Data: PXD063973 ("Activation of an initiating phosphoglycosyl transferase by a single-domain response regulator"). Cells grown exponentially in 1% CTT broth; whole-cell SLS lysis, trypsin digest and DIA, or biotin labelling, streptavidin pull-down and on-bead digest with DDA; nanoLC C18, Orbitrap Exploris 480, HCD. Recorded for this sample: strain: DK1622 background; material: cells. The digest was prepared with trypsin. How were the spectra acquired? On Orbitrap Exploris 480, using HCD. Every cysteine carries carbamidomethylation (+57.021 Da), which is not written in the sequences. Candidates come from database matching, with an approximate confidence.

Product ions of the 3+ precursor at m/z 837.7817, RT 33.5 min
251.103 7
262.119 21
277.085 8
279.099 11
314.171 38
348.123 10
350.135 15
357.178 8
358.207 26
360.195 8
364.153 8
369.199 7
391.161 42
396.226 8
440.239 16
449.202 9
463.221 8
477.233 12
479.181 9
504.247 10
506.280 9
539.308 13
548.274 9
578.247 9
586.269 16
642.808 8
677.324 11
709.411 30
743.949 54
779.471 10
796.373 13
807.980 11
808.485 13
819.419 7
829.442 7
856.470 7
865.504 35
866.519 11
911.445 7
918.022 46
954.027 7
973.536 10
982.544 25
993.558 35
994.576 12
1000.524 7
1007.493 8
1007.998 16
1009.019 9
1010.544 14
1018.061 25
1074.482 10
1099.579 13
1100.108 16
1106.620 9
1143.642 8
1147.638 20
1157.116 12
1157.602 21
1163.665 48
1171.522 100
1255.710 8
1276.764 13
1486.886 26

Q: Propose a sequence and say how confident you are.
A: VVDYAEYGGAPLLGIQGVGIVAHGR
Confidence: very high, 99%

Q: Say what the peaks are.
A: y15++ (743.95); y12 (1163.67); y19++ (918.02); b3 (314.17); y10 (993.56); y9 (865.50); y7 (709.41); y15 (1486.89); y20++ (982.54); y21++ (1018.06); y4 (440.24); internal-DYA (350.14); y5 (539.31); y8 (808.49); y22++ (1099.58); y13 (1276.76); y23++ (1157.12); b4 (477.23); b6 (677.32); y17++ (807.98); internal-DY (279.10); y20-H2O++ (973.54); y16++ (779.47); internal-DYAE (479.18); internal-VDYA (449.20); b5 (548.27); internal-YAE (364.15); y8-NH3++ (396.23); y3 (369.20); internal-DY-CO (251.10)

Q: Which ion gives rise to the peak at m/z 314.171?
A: m/z 314.171 represents b3, namely the first 3 residues (VVD), charge 1+.

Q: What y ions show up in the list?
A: y3, y4, y5, y7, y8, y9, y10, y12, y13, y15, y16, y17, y19, y20, y21, y22 and y23.

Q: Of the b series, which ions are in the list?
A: b3, b4, b5 and b6.